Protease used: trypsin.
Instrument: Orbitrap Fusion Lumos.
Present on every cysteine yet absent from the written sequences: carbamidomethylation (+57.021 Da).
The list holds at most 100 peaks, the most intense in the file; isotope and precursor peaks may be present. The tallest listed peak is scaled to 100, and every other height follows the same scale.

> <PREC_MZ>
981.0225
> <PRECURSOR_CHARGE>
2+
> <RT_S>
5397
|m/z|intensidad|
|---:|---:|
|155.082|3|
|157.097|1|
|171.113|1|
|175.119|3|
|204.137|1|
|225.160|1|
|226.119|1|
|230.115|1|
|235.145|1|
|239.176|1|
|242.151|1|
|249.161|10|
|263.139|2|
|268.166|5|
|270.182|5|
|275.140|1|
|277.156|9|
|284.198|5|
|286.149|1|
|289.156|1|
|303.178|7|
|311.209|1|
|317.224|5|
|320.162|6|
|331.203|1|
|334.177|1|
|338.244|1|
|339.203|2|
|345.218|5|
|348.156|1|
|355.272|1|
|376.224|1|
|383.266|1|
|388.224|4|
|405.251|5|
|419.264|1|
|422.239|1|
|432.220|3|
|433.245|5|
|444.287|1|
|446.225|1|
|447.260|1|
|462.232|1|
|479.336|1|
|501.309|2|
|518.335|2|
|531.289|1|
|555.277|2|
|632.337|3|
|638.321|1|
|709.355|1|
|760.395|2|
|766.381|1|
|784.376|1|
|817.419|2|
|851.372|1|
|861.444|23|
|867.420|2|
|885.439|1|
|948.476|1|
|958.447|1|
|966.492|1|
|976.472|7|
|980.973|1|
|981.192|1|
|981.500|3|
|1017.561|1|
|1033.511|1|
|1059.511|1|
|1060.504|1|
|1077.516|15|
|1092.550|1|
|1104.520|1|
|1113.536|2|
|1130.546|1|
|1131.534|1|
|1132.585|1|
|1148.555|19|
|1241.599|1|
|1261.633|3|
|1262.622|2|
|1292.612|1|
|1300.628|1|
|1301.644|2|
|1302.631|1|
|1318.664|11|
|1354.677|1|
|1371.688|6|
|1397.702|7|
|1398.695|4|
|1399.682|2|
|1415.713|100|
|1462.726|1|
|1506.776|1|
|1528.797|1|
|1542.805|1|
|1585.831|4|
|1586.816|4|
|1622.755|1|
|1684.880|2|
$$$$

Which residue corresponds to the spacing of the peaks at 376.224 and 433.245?
A residue mass of 57.021, that of glycine (G), matches the observed gap of 57.021.

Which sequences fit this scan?
LYVGLPGLATDTQTVEQR
Assignment confidence: confident
Close rivals: -

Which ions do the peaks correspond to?
155.082 PG internal, 157.097 VG internal, 171.113 GL internal, 175.119 y1, 230.115 TQ internal, 235.145 YV-CO internal, 242.151 GLA internal, 249.161 a2, 263.139 YV internal, 268.166 GLP internal, 270.182 VGL internal, 277.156 b2, 286.149 y2-NH3, 303.178 y2, 320.162 YVG internal, 339.203 PGLA internal, 376.224 b3, 405.251 a4, 432.220 y3, 433.245 b4, 531.289 y4, 555.277 PGLATD internal, 632.337 y5, 760.395 y6, 861.444 y7, 976.472 y8, 1059.511 y9-H2O, 1077.516 y9, 1130.546 y10-H2O, 1131.534 y10-NH3, 1148.555 y10, 1261.633 y11, 1301.644 y12-NH3, 1318.664 y12, 1397.702 y13-H2O, 1398.695 y13-H2O isotope, 1415.713 y13, 1528.797 y14, 1585.831 y15, 1684.880 y16

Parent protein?
Proteasome subunit beta (g.23725, A0A1B6GER5, Cuerna arida), residues 49 to 66.

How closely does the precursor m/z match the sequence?
The calculated value is m/z 981.0206, and the resulting error is +2.0 ppm.

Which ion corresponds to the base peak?
The signal at m/z 1415.713 is annotated y13: the last 13 residues (PGLATDTQTVEQR), charge 1+.